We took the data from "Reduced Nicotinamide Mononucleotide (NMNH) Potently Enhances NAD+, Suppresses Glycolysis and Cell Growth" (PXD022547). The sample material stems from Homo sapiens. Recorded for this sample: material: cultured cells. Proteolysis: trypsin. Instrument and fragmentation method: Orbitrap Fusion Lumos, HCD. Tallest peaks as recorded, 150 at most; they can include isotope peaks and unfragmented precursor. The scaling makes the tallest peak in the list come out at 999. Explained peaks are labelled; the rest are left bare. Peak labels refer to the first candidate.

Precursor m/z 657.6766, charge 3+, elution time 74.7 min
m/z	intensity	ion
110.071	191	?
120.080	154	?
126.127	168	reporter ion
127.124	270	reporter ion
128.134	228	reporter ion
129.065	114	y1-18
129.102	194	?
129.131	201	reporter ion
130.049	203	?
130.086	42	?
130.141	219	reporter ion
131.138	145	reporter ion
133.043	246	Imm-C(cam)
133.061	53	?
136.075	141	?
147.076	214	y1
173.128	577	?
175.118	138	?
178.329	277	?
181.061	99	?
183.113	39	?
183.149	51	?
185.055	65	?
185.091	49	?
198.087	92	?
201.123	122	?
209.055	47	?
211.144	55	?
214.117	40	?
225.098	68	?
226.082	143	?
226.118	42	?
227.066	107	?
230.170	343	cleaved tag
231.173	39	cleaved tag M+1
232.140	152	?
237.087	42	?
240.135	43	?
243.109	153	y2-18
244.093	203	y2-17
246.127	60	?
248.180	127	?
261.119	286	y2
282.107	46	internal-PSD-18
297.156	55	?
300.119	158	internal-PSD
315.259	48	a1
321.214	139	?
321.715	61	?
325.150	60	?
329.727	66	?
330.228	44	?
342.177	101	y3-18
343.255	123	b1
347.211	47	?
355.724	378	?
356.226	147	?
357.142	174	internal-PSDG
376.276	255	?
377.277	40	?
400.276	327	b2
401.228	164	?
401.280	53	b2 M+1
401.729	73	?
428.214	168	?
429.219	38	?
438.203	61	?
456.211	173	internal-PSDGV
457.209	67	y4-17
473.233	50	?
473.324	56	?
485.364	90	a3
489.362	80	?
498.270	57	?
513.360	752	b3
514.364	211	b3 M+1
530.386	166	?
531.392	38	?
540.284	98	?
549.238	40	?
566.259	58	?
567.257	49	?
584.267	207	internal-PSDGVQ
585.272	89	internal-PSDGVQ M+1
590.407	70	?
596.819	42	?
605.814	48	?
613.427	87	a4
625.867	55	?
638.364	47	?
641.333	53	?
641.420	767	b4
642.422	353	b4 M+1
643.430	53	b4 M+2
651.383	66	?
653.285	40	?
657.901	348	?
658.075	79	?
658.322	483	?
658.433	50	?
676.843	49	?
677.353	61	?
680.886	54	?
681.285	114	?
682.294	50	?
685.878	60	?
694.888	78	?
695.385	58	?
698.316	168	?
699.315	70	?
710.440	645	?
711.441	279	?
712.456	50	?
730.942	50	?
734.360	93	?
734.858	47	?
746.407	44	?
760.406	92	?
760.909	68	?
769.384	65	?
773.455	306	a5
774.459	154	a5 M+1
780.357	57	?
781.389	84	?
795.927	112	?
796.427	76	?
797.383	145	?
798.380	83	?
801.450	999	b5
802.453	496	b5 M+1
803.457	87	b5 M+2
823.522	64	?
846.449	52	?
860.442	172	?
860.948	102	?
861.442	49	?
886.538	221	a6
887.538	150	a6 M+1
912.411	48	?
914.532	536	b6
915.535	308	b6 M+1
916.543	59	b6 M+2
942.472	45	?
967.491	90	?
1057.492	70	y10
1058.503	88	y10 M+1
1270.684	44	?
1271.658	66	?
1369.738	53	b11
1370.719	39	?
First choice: [+229.1629]-LGLQC[+57.0215]LPSDGVQNVNQ
Reliability: firm, 99%
Next best: none
Chemical formula: C80[13C]4H140N23[15N]O28S
Monoisotopic mass: 1970.0094 Da
Precursor error: -0.7 ppm
Bonds covered: 9 of 15
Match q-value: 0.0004
Source protein: Reduced folate transporter (SLC19A1, P41440)